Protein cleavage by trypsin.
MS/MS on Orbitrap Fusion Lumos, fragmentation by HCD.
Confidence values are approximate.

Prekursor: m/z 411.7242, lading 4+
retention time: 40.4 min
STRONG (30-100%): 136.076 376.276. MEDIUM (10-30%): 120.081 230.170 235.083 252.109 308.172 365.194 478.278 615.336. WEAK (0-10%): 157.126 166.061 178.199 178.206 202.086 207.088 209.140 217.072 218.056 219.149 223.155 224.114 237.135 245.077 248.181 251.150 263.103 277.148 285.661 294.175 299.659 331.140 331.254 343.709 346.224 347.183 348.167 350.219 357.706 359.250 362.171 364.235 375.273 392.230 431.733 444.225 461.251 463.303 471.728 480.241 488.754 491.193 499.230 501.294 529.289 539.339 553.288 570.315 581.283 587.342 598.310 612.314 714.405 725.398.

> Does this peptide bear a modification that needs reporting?
Yes, it is modified: a TMT 6/10/11-plex tag on K11.

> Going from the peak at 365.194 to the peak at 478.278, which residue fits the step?
The peaks are 113.084 apart, matching leucine or isoleucine (L/I) with residue mass 113.084.

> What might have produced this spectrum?
NHLLHVFDEYK(+229.16)
Certainty: 0.99

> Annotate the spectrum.
120.081 immonium F
136.076 immonium Y
209.140 internal HV-CO
223.155 internal HL-CO
224.114 a_2
230.170 cleaved tag
235.083 b_2-NH3
237.135 internal HV
245.077 internal DE
251.150 internal HL
252.109 b_2
263.103 internal FD
299.659 b_5-NH3 2+
308.172 b_5 2+
347.183 b_3-H2O
348.167 b_3-NH3
350.219 internal LHV
357.706 b_6 2+
359.250 y_1-NH3
362.171 internal VFD
364.235 internal HLL
365.194 b_3
376.276 y_1
461.251 b_4-NH3
463.303 internal LLHV
478.278 b_4
480.241 b_8-NH3 2+
488.754 b_8 2+
499.230 internal HVFD
501.294 internal HLLH
539.339 y_2
587.342 a_5
598.310 b_5-NH3
615.336 b_5
714.405 b_6